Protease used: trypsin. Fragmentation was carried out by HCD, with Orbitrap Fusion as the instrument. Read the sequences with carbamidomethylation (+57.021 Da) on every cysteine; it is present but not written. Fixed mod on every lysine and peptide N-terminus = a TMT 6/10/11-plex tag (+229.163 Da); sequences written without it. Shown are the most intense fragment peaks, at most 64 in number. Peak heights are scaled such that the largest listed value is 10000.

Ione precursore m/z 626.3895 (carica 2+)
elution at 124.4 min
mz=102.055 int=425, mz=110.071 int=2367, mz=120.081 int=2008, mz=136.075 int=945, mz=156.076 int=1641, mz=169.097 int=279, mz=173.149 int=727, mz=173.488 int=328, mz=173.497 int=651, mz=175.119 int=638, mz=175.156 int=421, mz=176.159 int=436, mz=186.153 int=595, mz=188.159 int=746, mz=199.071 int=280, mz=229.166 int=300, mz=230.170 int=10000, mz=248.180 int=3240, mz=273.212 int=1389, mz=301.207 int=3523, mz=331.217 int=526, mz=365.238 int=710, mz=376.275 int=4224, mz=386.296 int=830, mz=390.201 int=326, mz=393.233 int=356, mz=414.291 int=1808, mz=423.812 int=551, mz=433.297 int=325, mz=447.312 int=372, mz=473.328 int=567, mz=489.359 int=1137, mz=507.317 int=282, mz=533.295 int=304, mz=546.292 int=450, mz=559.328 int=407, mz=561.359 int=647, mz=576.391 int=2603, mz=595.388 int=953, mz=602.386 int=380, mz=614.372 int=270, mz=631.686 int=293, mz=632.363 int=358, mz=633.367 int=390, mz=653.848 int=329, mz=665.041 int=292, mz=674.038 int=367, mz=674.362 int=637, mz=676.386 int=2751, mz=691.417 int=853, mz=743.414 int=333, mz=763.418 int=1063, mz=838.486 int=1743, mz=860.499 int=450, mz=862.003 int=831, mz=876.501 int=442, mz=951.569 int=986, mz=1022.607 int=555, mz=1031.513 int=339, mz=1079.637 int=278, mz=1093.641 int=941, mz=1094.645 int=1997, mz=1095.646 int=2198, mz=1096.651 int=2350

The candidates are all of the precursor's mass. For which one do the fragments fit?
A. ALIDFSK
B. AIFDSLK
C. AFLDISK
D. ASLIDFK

B
Compare the matched b and y ions: 6 for A, 12 for B, 8 for C and 4 for D.

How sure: 99%
Peak labels: 120.081 [Imm-F], 230.170 [cleaved tag], 273.212 [a1], 301.207 [b1], 376.275 [y1], 386.296 [a2], 414.291 [b2], 489.359 [y2], 561.359 [b3], 576.391 [y3], 676.386 [b4], 691.417 [y4], 763.418 [b5], 838.486 [y5], 876.501 [b6], 951.569 [y6]